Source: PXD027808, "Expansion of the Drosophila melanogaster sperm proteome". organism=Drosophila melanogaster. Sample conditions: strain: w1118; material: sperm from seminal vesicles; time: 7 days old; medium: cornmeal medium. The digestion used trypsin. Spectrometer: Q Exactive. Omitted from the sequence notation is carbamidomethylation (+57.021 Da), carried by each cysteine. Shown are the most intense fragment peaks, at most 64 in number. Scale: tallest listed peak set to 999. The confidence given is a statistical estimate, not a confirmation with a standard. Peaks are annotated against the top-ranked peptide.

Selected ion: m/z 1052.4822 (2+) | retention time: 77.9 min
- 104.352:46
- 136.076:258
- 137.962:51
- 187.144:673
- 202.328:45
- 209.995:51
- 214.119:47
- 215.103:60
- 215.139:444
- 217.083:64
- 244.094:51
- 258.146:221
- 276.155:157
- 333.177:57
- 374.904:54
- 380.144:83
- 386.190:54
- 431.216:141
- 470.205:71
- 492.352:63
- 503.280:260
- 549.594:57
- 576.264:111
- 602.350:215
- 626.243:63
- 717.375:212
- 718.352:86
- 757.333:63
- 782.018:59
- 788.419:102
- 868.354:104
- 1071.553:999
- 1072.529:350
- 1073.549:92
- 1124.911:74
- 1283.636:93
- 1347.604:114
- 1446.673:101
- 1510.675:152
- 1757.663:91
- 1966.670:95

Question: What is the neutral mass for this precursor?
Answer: 2102.950 Da; that is (m/z − 1.00728) times 2.

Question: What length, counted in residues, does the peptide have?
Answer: Residues: 17.

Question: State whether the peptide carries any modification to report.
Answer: Yes, the following: oxidation on M8.

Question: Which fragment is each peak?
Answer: 276.155 [y2 +EK], 503.280 [y4 +NI], 602.350 [y5 +V], 717.375 [y6 +D], 788.419 [y7 +A], 1071.553 [y9 +PW], 1347.604 [y11 +EM[Oxidation]], 1510.675 [y12 +Y], 215.139 [b2 +TI], 431.216 [b4 +TD], 757.333 [b6 +YY], 258.146 [y2-H2O], 576.264 [b5-H2O], 187.144 [a2], 214.119 [internal-VN], 215.103 [internal-DV], 217.083 [internal-TD], 380.144 [internal-TDY], 470.205 [internal-PWAD], 136.076 [immonium Y]

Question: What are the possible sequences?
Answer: TITDYYEM[Oxidation]PWADVNIEK - firm, 99%

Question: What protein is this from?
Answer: Male fertility factor kl3 (kl-3, A8Y5B7), residues 1397 to 1413.